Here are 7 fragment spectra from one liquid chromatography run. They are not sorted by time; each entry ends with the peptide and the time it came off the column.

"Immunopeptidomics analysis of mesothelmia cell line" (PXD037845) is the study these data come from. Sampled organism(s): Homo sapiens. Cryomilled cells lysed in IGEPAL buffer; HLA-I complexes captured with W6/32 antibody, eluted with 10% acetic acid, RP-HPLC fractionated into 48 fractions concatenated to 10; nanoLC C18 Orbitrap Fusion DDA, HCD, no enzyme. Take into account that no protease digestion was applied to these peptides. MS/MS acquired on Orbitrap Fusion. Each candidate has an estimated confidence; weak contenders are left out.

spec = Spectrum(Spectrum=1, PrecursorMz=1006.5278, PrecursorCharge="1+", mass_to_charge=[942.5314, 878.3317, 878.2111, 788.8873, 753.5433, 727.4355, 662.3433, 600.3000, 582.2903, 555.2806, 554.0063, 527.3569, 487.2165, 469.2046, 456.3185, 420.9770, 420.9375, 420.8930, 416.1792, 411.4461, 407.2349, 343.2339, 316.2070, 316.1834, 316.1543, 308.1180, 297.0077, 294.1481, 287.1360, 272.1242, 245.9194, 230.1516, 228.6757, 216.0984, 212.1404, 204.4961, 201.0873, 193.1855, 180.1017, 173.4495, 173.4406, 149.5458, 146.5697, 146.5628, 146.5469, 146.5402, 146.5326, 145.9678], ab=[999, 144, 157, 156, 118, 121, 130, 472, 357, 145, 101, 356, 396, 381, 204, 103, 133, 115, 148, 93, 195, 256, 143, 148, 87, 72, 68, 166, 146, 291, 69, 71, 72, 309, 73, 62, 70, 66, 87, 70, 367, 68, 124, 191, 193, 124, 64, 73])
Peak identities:
m/z 216.10: b2
m/z 230.15: y2-CH4SO
m/z 272.12: AEA internal
m/z 287.14: b3
m/z 294.15: y2
m/z 343.23: y3-CH4SO
m/z 407.23: y3
m/z 416.18: b4
m/z 456.32: y4-CH4SO
m/z 469.20: b5-H2O
m/z 487.22: b5
m/z 527.36: y5-CH4SO
m/z 582.29: b6-H2O
m/z 600.30: b6
m/z 727.44: y7-CH4SO
m/z 942.53: precursor-CH4SO
Peptide candidates:
- SQAEALLM[Oxidation]K, firm
Recorded at 32.4 min

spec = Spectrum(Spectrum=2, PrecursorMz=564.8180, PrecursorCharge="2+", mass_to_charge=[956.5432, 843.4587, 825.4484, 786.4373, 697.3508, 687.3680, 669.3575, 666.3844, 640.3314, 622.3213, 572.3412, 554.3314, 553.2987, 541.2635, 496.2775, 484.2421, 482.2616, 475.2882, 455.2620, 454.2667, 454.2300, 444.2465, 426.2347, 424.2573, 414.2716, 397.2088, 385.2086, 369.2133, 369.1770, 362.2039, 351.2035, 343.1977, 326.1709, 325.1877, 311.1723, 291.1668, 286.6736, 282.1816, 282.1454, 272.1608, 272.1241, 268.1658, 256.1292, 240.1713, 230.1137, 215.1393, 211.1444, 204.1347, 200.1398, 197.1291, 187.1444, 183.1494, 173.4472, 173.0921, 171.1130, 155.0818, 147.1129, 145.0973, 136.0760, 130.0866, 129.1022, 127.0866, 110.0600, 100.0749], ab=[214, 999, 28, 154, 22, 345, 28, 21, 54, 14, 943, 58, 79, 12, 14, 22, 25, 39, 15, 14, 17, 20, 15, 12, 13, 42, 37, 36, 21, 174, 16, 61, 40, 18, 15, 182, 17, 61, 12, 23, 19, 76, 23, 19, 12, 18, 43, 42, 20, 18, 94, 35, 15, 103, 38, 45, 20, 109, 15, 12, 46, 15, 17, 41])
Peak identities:
m/z 129.10: y1-H2O
m/z 130.09: y1-NH3
m/z 145.10: a2
m/z 147.11: y1
m/z 155.08: b2-H2O
m/z 171.11: IG internal
m/z 173.09: b2
m/z 183.15: PL-CO internal
m/z 187.14: TI-CO internal
m/z 197.13: TI-H2O internal
m/z 204.13: y2
m/z 211.14: PL internal
m/z 215.14: TI internal
m/z 268.17: b3-H2O
m/z 272.12: GVD internal
m/z 272.16: TIG internal
m/z 282.18: PLA internal
m/z 286.67: y6²⁺
m/z 291.17: y3
m/z 325.19: b4-H2O
m/z 326.17: DPL internal
m/z 343.20: b4
m/z 362.20: y4
m/z 369.18: GVDP internal
m/z 369.21: PLAS internal
m/z 385.21: y8-NH3²⁺
m/z 397.21: DPLA internal
m/z 424.26: b5-H2O
m/z 426.23: PLASG internal
m/z 475.29: y5
m/z 554.33: y6-H2O
m/z 572.34: y6
m/z 669.36: y7-H2O
m/z 687.37: y7
m/z 786.44: y8
m/z 825.45: y9-H2O
m/z 843.46: y9
m/z 956.54: y10
Peptide candidates:
- ATIGVDPLASGK, firm
Recorded at 47.7 min

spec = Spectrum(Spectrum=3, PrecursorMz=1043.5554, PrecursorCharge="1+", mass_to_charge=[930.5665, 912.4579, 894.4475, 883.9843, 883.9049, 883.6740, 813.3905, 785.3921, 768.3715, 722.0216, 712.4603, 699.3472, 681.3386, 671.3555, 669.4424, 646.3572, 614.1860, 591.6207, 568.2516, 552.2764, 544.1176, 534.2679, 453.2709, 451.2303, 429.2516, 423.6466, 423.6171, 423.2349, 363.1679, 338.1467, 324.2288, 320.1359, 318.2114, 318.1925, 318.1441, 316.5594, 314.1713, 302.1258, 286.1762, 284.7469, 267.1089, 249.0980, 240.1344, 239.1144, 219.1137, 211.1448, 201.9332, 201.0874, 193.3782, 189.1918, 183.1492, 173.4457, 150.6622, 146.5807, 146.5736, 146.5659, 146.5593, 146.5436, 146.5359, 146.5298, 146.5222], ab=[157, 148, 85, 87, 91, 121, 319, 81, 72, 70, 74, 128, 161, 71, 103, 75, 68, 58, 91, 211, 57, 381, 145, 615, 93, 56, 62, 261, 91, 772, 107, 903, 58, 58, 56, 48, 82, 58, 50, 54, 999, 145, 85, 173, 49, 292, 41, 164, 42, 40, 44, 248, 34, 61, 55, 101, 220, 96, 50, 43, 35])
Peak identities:
m/z 201.09: EA internal
m/z 239.11: a2
m/z 267.11: b2
m/z 286.18: AIT internal
m/z 314.17: EAI internal
m/z 338.15: b3
m/z 363.17: TFN internal
m/z 423.23: a4
m/z 451.23: b4
m/z 534.27: b5-H2O
m/z 552.28: b5
m/z 671.36: a6
m/z 681.34: b6-H2O
m/z 699.35: b6
m/z 785.39: a7
m/z 813.39: b7
m/z 894.45: b8-H2O
m/z 912.46: b8
Peptide candidates:
- HEAITFNVI, firm
Recorded at 108.8 min

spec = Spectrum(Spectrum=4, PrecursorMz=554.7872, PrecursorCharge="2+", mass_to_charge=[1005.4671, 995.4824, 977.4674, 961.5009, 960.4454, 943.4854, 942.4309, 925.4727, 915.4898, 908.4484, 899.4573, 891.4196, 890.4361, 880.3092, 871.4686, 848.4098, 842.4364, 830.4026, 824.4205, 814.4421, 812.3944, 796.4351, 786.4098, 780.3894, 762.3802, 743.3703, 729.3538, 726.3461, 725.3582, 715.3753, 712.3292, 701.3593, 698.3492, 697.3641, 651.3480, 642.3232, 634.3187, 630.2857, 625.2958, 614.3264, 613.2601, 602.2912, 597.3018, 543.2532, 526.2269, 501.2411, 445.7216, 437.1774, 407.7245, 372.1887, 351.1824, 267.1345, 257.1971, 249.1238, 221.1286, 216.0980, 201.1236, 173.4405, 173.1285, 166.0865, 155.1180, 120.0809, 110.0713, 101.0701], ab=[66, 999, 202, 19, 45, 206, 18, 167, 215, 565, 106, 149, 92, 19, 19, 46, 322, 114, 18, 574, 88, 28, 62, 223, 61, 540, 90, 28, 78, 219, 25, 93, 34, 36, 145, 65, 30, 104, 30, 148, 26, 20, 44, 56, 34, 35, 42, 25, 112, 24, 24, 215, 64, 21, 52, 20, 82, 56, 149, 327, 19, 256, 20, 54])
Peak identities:
m/z 101.07: Imm-Q
m/z 120.08: Imm-F
m/z 166.09: y1
m/z 173.13: a2
m/z 201.12: b2
m/z 216.10: SQ internal
m/z 249.12: y2-H2O
m/z 267.13: y2
m/z 372.19: b6²⁺
m/z 445.72: y7-H2O²⁺
m/z 501.24: SQER internal
m/z 543.25: QERE internal
m/z 597.30: b5-NH3
m/z 614.33: b5
m/z 634.32: y5-NH3
m/z 651.35: y5
m/z 715.38: a6
m/z 725.36: b6-H2O
m/z 726.35: b6-NH3
m/z 743.37: b6
m/z 762.38: y6-H2O
m/z 780.39: y6
m/z 814.44: a7
m/z 824.42: b7-H2O
m/z 842.44: b7
m/z 890.44: y7-H2O
m/z 891.42: y7-NH3
m/z 908.45: y7
m/z 915.49: a8
m/z 925.47: b8-H2O
m/z 943.49: b8
m/z 977.47: y8-H2O
m/z 995.48: y8
Peptide candidates:
- LSQEREVTF, firm
Recorded at 38.7 min

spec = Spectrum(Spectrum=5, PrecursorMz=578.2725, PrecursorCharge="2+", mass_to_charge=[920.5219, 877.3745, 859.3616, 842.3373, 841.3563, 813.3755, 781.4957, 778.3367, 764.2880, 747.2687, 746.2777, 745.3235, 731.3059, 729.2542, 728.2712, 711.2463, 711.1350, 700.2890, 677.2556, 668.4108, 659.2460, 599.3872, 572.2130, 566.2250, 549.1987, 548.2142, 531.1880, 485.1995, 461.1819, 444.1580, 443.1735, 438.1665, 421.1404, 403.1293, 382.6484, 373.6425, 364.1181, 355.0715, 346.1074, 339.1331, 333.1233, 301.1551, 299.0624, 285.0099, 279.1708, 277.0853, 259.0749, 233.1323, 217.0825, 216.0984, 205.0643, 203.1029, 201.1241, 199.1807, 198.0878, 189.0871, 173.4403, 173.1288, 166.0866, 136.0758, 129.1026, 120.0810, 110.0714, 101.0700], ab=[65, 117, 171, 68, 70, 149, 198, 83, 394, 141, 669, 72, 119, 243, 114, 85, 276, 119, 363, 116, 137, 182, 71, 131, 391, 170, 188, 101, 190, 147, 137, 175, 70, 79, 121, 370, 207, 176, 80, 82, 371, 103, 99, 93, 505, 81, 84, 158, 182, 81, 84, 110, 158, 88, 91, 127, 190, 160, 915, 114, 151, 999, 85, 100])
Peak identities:
m/z 101.07: Imm-Q
m/z 120.08: Imm-F
m/z 166.09: y1
m/z 173.13: SL-CO internal
m/z 189.09: a2
m/z 198.09: QS-H2O internal
m/z 201.12: SL internal
m/z 205.06: M[Oxidation]G internal
m/z 216.10: QS internal
m/z 217.08: b2
m/z 259.07: EM[Oxidation]-H2O internal
m/z 277.09: EM[Oxidation] internal
m/z 279.17: y2
m/z 333.12: M[Oxidation]GQ internal
m/z 346.11: b3-H2O
m/z 364.12: b3
m/z 403.13: b4-H2O
m/z 421.14: b4
m/z 461.18: M[Oxidation]GQQ internal
m/z 485.20: b5-CH4SO
m/z 531.19: b5-H2O
m/z 549.20: b5
m/z 659.25: b6-H2O
m/z 677.26: b6
m/z 700.29: b7-CH4SO
m/z 746.28: b7-H2O
m/z 747.27: b7-NH3
m/z 764.29: b7
m/z 813.38: b8-CH4SO
m/z 859.36: b8-H2O
m/z 877.37: b8
Peptide candidates:
- SEM[Oxidation]GQQSLLF, firm
Recorded at 73.2 min

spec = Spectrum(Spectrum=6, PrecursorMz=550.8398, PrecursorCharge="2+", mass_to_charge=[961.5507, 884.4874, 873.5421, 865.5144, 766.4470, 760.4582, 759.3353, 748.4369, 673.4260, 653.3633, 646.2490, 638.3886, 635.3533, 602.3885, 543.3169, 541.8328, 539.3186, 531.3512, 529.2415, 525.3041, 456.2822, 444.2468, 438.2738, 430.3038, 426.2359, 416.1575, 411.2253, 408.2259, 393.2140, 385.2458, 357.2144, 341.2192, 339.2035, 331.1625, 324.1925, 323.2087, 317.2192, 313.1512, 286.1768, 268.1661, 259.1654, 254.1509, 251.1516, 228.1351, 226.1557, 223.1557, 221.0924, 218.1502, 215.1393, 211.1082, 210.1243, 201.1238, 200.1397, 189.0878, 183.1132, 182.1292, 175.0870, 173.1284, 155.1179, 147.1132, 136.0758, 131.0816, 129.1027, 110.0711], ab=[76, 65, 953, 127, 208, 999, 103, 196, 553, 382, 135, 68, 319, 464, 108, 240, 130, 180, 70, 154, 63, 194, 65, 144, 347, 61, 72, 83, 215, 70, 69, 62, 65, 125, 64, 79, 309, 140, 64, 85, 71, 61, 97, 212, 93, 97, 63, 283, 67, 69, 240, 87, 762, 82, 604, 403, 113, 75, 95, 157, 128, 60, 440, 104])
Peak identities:
m/z 129.10: y1-H2O
m/z 147.11: y1
m/z 200.14: a2
m/z 201.12: y2-NH3
m/z 210.12: b2-H2O
m/z 211.11: b2-NH3
m/z 215.14: TI internal
m/z 218.15: y2
m/z 228.14: b2
m/z 268.17: ATI-H2O internal
m/z 286.18: ATI internal
m/z 317.22: y3
m/z 323.21: b3-H2O
m/z 324.19: b3-NH3
m/z 331.16: SAAT internal
m/z 341.22: b3
m/z 357.21: AATI internal
m/z 385.25: ATIV internal
m/z 411.23: b4-NH3
m/z 430.30: y4
m/z 531.35: y5
m/z 541.83: precursor-H2O²⁺
m/z 602.39: y6
m/z 653.36: b7-H2O
m/z 673.43: y7
m/z 760.46: y8
m/z 766.45: b8-H2O
m/z 865.51: b9-H2O
m/z 873.54: y9
Peptide candidates:
- QVLSAATIVAK, firm
Recorded at 45.9 min

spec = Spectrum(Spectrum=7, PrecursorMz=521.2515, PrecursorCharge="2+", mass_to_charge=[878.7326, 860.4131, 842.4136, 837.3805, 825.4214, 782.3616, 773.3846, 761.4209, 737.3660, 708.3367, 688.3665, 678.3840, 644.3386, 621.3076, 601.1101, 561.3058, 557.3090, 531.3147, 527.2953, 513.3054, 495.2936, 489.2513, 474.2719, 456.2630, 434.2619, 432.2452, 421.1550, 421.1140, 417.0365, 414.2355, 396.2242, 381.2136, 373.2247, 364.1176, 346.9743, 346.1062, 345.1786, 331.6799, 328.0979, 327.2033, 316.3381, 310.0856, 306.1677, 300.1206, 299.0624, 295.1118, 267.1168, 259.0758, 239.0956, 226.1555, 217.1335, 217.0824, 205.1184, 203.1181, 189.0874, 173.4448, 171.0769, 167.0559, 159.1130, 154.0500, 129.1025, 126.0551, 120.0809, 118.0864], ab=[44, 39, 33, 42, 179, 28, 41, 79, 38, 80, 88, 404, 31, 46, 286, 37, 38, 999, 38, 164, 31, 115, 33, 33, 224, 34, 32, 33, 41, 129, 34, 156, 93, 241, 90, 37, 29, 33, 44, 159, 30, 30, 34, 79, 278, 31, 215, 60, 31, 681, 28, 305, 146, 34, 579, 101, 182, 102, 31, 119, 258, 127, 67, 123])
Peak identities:
m/z 118.09: y1
m/z 120.08: Imm-F
m/z 189.09: a2
m/z 205.12: y2
m/z 217.08: b2
m/z 226.16: PK internal
m/z 267.12: M[Oxidation]F-CO internal
m/z 295.11: M[Oxidation]F internal
m/z 300.12: b3-CH4SO
m/z 306.17: y3
m/z 327.20: PKT internal
m/z 346.11: b3-H2O
m/z 364.12: b3
m/z 373.22: FPK internal
m/z 414.24: PKTS internal
m/z 434.26: y4
m/z 474.27: FPKT internal
m/z 489.25: precursor-CH4SO²⁺
m/z 513.31: y5-H2O
m/z 531.31: y5
m/z 678.38: y6
m/z 761.42: y7-CH4SO
m/z 773.38: b7-CH4SO
m/z 825.42: y7
m/z 837.38: b7
m/z 860.41: b8-CH4SO
Peptide candidates:
- SEM[Oxidation]FPKTSV, firm
Recorded at 34.0 min